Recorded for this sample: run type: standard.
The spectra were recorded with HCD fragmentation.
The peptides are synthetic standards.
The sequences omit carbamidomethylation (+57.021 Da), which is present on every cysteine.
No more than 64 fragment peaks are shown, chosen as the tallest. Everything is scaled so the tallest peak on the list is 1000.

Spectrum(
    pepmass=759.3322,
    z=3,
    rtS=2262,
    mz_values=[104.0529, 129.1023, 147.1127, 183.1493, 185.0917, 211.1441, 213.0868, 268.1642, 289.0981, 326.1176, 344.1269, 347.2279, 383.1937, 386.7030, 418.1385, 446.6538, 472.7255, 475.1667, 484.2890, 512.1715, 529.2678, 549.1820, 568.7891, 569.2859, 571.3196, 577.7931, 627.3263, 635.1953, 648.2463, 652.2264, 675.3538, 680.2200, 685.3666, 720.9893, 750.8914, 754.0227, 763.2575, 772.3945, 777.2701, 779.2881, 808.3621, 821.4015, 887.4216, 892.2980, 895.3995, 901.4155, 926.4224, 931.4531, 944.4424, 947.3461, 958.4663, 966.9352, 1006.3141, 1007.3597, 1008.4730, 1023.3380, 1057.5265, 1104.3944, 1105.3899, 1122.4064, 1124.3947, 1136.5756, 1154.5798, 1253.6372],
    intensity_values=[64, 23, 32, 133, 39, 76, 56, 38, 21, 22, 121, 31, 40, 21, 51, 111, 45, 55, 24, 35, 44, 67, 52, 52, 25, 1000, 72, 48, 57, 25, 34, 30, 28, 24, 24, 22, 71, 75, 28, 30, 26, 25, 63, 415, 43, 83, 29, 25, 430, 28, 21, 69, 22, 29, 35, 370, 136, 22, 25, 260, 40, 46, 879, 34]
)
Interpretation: DPMMCQEMVPLGDSNSHSLK
Estimated probability: 90%
Other candidates: PDMMCQEMVPLGDSNSHSLK (10%)
Formula: C92H150N26O33S4 | Calculated monoisotopic mass: 2274.9741 Da | Error: +0.3 ppm | Matched intensity: 89% | Bonds covered: 18 of 19 | Neutral mass: 2274.975 Da | Stretches of unproven order: S18-L19
Interpreted peaks (best match): y1 147.1127; y3 347.2279; y4 484.2890; y5 571.3196; y6 685.3666; y7 772.3945; y7(2+) 386.7030; y8 887.4216; y9 944.4424; y9(2+) 472.7255; y10 1057.5265; y10(2+) 529.2678; y11 1154.5798; y11(2+) 577.7931; y12 1253.6372; y12(2+) 627.3263; y15(2+) 821.4015; y16(2+) 901.4155; y17(2+) 966.9352; y19(3+) 720.9893; b2 213.0868; b3 344.1269; b4 475.1667; b5 635.1953; b6 763.2575; b7 892.2980; b8 1023.3380; b9 1122.4064; y1-H2O 129.1023; y11-H2O 1136.5756; y11-H2O(2+) 568.7891; y11-NH3(2+) 569.2859; b3-H2O 326.1176; b8-NH3 1006.3141; b9-H2O 1104.3944; b9-NH3 1105.3899; a2 185.0917; int(PL-CO) 183.1493; int(PL) 211.1441; int(PLG) 268.1642; int(CQ) 289.0981; int(PLGD) 383.1937; int(CQE) 418.1385; int(MCQE) 549.1820; int(PMMCQE) 777.2701; Imm-M 104.0529